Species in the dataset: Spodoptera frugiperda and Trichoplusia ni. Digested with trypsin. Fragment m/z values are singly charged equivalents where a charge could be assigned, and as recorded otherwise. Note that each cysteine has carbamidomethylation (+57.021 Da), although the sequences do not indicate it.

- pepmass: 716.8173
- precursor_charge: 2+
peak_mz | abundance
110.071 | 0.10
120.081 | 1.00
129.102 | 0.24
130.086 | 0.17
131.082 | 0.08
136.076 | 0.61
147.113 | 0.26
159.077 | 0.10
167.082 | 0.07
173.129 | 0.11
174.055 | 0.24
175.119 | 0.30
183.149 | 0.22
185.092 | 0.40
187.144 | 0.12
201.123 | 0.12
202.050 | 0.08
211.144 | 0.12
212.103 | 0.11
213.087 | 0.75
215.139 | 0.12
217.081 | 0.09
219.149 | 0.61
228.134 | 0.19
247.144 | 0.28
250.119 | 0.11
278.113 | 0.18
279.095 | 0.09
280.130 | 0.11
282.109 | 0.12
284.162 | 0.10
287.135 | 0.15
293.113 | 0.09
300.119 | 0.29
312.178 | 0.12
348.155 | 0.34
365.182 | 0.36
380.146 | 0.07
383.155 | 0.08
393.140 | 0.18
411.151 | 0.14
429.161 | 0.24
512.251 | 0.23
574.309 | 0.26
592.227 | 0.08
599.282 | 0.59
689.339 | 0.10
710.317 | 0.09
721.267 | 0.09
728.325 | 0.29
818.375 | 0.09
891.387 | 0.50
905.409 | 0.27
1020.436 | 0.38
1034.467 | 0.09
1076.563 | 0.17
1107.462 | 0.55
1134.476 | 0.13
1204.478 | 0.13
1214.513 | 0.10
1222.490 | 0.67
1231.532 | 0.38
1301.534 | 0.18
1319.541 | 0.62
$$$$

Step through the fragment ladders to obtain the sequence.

Precursor record: m/z 716.8173 | charge 2+ | neutral mass 1431.620 Da.

y ions: C-terminus first, starting mass water plus a proton (19.018):
y1 147.113: +128.095 = K
y? 365.182: +218.069 = perhaps A + M(+15.99), or M + S (order unknown)
y? 512.251: +147.069 = F
y? 599.282: +87.031 = S
y? 728.325: +129.043 = E
y? 891.387: +163.062 = Y
y? 1020.436: +129.049 = E
y? 1107.462: +87.026 = S
y? 1222.490: +115.028 = D
y? 1319.541: +97.051 = P
From the last y ion up to MH+: 113.09 = L/I

That gives LPDSEYESF[218.069 Da]K; these steps do not settle the rest. Read L as L or I.

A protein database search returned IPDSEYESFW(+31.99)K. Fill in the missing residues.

W(+31.99) weighs 218.069, for the gap of 218.069.
The whole peptide comes to 1431.619 Da, against 1431.620 measured.

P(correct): 90%
Peak annotations:
mz,ion
147.113,y1
365.182,y2
512.251,y3
599.282,y4
728.325,y5
891.387,y6
1020.436,y7
1107.462,y8
1222.490,y9
1319.541,y10
211.144,b2
129.102,y1-H2O
130.086,y1-NH3
348.155,y2-NH3
710.317,y5-H2O
1204.478,y9-H2O
1301.534,y10-H2O
183.149,a2
185.092,internal PD-CO
213.087,internal PD
217.081,internal SE
282.109,internal PDS-H2O
293.113,internal EY
300.119,internal PDS
380.146,internal SEY
429.161,internal PDSE
592.227,internal PDSEY
721.267,internal PDSEYE
120.081,Imm-F
136.076,Imm-Y